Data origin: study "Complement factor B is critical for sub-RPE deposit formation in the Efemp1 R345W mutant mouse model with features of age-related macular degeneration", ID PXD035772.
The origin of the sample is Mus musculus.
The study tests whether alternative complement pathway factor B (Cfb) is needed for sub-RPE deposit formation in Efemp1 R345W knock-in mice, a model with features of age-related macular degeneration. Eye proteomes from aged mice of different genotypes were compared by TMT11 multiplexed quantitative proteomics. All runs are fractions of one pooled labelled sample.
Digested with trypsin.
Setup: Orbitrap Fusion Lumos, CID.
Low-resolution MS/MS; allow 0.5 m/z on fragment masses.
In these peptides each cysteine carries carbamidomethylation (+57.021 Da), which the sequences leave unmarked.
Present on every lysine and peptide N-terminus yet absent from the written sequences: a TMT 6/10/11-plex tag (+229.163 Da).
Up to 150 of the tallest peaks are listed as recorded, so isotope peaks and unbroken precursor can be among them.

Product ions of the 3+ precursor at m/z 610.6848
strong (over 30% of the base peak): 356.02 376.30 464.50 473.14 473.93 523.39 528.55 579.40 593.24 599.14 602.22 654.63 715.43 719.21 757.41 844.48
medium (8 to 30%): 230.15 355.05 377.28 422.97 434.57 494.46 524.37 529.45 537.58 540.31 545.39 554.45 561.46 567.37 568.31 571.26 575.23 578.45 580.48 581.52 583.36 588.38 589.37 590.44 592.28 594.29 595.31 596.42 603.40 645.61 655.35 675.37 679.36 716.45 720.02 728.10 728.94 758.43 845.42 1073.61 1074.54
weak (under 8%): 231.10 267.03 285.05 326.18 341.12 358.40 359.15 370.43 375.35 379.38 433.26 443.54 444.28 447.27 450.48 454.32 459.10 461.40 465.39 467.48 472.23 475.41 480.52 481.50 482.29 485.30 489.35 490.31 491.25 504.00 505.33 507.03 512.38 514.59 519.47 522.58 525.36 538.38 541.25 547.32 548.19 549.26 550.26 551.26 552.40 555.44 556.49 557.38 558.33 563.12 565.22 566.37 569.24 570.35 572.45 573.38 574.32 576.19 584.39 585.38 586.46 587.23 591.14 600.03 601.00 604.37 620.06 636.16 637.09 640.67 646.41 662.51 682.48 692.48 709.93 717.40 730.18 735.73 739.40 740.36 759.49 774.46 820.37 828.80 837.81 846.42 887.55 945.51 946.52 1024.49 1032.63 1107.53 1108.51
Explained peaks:
376.30 y1
523.39 y2
757.41 y4
489.35 b3
715.43 b5
844.48 b6
422.97 b6++
945.51 b7
473.14 b7++
1073.61 b8
537.58 b8++
654.63 b10++
728.10 b11++
464.50 b7-H2O++
528.55 b8-H2O++
602.22 b4 or b9-H2O++
377.28 y1 13C
524.37 y2 13C
716.45 b5 13C
Candidate: TTGIIETQFSFK
Match confidence: 99%
Modifications: only the fixed ones
Elemental formula: C79[13C]8H138N16[15N]2O24
Monoisotopic mass: 1829.0340 Da
Precursor mass error: -0.8 ppm
Share of listed intensity explained: 34%
Backbone bonds with an ion: 7 of 11
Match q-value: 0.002
Measured neutral mass: 1829.033 Da
Order not fixed by the main ion series: T1-G3, F9-S10